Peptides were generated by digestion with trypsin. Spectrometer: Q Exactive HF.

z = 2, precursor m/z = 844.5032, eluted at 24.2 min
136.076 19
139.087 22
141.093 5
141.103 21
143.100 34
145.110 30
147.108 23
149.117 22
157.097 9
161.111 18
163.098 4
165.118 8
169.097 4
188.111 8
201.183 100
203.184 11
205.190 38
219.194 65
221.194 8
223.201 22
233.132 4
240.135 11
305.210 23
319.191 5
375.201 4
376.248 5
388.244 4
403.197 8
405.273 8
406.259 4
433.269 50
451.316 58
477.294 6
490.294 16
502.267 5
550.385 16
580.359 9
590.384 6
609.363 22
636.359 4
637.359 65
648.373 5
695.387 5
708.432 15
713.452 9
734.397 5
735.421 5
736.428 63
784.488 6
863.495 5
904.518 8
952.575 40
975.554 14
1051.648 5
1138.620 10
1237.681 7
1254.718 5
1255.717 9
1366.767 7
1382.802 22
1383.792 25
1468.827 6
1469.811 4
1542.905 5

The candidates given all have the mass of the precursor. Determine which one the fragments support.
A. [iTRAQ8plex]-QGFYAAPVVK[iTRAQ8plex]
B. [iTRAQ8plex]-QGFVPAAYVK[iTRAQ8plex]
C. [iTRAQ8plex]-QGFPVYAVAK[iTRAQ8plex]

Candidate B, [iTRAQ8plex]-QGFVPAAYVK[iTRAQ8plex]. Matched b and y ions by option: 9 for A, 15 for B and 7 for C.

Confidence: 99%
Identified fragments:
b3: 637.359
b4: 736.428
y1: 451.316
b1: 433.269
y6: 952.575
cleaved tag: 305.210
a3: 609.363
imm(Y): 136.076
y2: 550.385
b2: 490.294
a4: 708.432
b7: 975.554
internal PAA: 240.135
b8: 1138.620
y3: 713.452
y9: 1255.717
internal PAAY: 403.197
a1: 405.273
b6: 904.518
b9: 1237.681
y4: 784.488
internal PAAYV: 502.267
y7: 1051.648